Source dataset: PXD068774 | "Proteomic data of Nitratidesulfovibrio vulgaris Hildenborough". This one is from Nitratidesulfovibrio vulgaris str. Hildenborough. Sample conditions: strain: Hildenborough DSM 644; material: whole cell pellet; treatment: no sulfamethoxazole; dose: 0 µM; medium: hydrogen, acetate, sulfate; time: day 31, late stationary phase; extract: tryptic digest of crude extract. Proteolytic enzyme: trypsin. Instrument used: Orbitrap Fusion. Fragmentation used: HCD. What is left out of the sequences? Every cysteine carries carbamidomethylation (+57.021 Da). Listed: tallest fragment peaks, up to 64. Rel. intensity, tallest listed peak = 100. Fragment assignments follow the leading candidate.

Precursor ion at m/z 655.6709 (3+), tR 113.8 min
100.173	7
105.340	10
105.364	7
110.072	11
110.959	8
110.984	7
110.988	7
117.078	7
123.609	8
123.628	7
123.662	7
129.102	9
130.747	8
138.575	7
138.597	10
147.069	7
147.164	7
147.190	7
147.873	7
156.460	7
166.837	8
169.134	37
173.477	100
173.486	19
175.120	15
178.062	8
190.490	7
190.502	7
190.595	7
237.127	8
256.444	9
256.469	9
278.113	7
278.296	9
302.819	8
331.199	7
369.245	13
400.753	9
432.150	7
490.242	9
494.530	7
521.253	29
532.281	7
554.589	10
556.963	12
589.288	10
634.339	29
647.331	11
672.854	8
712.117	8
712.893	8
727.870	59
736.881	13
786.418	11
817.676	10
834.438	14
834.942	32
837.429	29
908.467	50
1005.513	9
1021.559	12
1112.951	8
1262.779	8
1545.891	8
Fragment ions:
  727.87 y12-NH3++
  908.47 y7
  837.43 y6
  175.12 y1
  834.44 y14++
  1021.56 y8
  110.07 imm. H
  647.33 internal-PVQGQH
  490.24 y3
Candidates, best first:
1. [Gln->pyro-Glu]-QSVPVQGQHLASFLWER (strong, 90%)
Modified residues: cyclisation to pyroglutamate on the N-terminus; Elemental formula: C90H133N25O25; Error: +0.2 ppm; Explained intensity: 24%; Bonds covered: 6 of 16; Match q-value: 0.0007; Organism: Nitratidesulfovibrio vulgaris; Precursor neutral mass: 1963.991 Da